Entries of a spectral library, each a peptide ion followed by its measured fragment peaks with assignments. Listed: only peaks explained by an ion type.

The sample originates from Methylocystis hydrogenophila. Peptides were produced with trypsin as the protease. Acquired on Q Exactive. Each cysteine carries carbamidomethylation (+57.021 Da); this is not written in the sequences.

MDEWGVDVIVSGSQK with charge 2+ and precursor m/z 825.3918
129.102 16 y1-H2O
130.086 3 y1-NH3
147.113 9 y1
159.092 31 Imm-W
217.082 3 internal DE-CO
219.080 13 a2
244.109 5 internal WG
245.077 17 internal DE
247.075 54 b2
257.161 3 y2-H2O
258.145 3 y2-NH3
272.124 5 internal GVD
275.171 5 y2
288.135 6 internal EW-CO
298.119 3 internal EW-H2O
316.130 5 internal EW
328.187 3 internal DVI
348.122 5 a3
355.138 3 internal EWG-H2O
362.204 9 y3
371.192 5 internal GVDV
373.149 4 internal EWG
376.117 69 b3
419.227 18 y4
431.156 6 internal DEW
458.202 5 internal WGVD
488.178 14 internal DEWG
506.258 57 y5
534.202 12 a4
562.196 11 b4
601.208 5 b5-H2O
605.326 46 y6
619.219 21 b5
637.844 3 y12^2
690.293 5 a6
718.291 6 b6
718.408 40 y7
817.477 25 y8
833.315 7 b7
932.507 73 y9
1031.576 26 y10
1088.595 100 y11
1274.675 30 y12
1403.726 3 y13
How sure: 99%

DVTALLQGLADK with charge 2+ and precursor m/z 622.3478
86.097 97 Imm-L/I
101.071 4 Imm-Q
129.102 26 y1-H2O
130.086 22 y1-NH3
143.118 2 internal GL-CO
145.097 14 internal TA-CO
147.113 45 y1
155.082 2 internal TA-H2O
157.134 3 internal AL-CO
171.113 4 internal GL
173.092 19 internal TA
185.129 3 internal AL
187.108 100 a2
199.181 7 internal LL-CO
201.123 3 internal VT
215.103 44 b2
227.176 5 internal LL
242.150 4 internal LQ
244.130 2 y2-H2O
262.139 10 y2
268.164 2 internal TAL-H2O
286.176 13 internal TAL
298.140 28 b3-H2O
299.171 4 internal LQG
300.155 2 internal LAD
316.150 19 b3
333.177 16 y3
355.234 3 internal LLQ
369.176 34 b4-H2O
387.187 17 b4
412.255 3 internal LLQG
446.262 7 y4
482.259 4 b5-H2O
500.272 10 b5
503.282 34 y5
613.358 9 b6
614.310 15 y6-NH3
631.340 23 y6
744.424 53 y7
857.509 42 y8
928.545 25 y9
1029.593 37 y10
How sure: 99%

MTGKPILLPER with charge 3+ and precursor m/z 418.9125
102.055 3 Imm-E
104.053 55 Imm-M
158.093 3 y1-NH3
159.077 1 internal TG
175.119 43 y1
183.149 15 internal PI-CO
186.124 22 internal GK
199.181 25 internal IL-CO
201.110 16 y3^2
205.101 14 a2
211.144 10 internal PI
226.155 3 internal KP
227.103 3 internal PE
227.176 10 internal IL
233.095 8 b2
287.135 3 y2-NH3
287.171 7 internal TGK
304.164 7 y2
314.680 2 b6^2
324.229 10 internal PIL
383.205 5 y3-H2O
384.186 9 y3-NH3
401.214 100 y3
437.311 3 internal PILL
483.310 3 y8^2
514.298 27 y4
562.349 4 y10^2
627.384 22 y5
628.354 11 b6
740.469 6 y6
741.433 22 b7
837.519 65 y7
How sure: 99%

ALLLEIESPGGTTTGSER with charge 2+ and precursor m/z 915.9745
157.134 9 a2
175.119 7 y1
185.129 26 b2
199.181 5 internal LL-CO
215.139 3 internal LE-CO
227.175 10 internal LL
243.134 13 internal LE
298.212 47 b3
304.162 1 y2
356.219 14 internal LLE
372.176 2 internal EIE
383.303 5 a4
411.296 13 b4
448.215 5 y4
469.304 6 internal LLLE
481.731 4 y10^2
485.263 3 internal LEIE
512.342 8 a5
522.326 5 b5-H2O
525.246 1 y11^2
540.340 34 b5
549.264 3 y5
625.430 3 a6
650.307 4 y6
653.425 7 b6
751.358 2 y7
758.365 1 y15-H2O^2
782.474 4 b7
808.381 5 y8
865.398 8 y9
869.499 4 b8
944.442 2 y10-H2O
945.434 3 y10-NH3
962.454 100 y10
1031.473 3 y11-H2O
1049.486 72 y11
1160.511 8 y12-H2O
1178.529 68 y12
1291.613 37 y13
1402.641 5 y14-H2O
1420.659 30 y14
1533.741 9 y15
1646.825 2 y16
How sure: 99%

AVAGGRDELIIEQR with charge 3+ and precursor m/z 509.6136
143.118 39 a2
158.092 1 y1-NH3
171.113 14 b2
175.119 5 y1
186.087 2 internal AGG
286.151 2 y2-NH3
303.178 11 y2
432.220 5 y3
545.304 9 y4
614.839 2 y10^2
643.347 16 y11^2
658.389 4 y5
669.858 2 y12-H2O^2
670.356 3 y12-NH3^2
678.865 100 y12^2
728.398 3 y13^2
756.363 3 b8
771.476 2 y6
869.449 5 b9
900.515 2 y7
982.531 1 b10
1015.544 1 y8
How sure: 99%

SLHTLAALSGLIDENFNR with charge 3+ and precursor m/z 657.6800
143.118 5 internal GL-CO
157.133 5 internal LA-CO
158.092 2 y1-NH3
171.113 2 internal GL
173.128 2 a2
175.119 10 y1
185.129 4 internal LA
197.129 3 internal TL-H2O
199.181 10 internal LI-CO
201.124 8 b2
215.139 8 internal TL
227.176 12 internal LI
229.118 5 internal ID
272.136 3 y2-NH3
289.163 2 y2
436.228 6 y3
439.233 5 b4
467.261 9 b10-H2O^2
476.268 5 b10^2
533.246 4 y4-NH3
534.304 6 b5-H2O
550.274 17 y4
552.314 7 b5
605.341 4 b6-H2O
623.352 18 b6
661.307 5 y5-H2O
662.290 2 y5-NH3
676.379 8 b7-H2O
679.315 27 y5
694.387 39 b7
777.319 7 y6-NH3
789.462 2 b8-H2O
794.343 100 y6
807.475 20 b8
876.503 6 b9-H2O
890.396 3 y7-NH3
894.505 5 b9
907.427 50 y7
933.514 28 b10-H2O
951.532 18 b10
1020.516 6 y8
1036.613 5 a11
1046.597 2 b11-H2O
1064.608 11 b11
1077.539 11 y9
1164.571 7 y10
How sure: 99%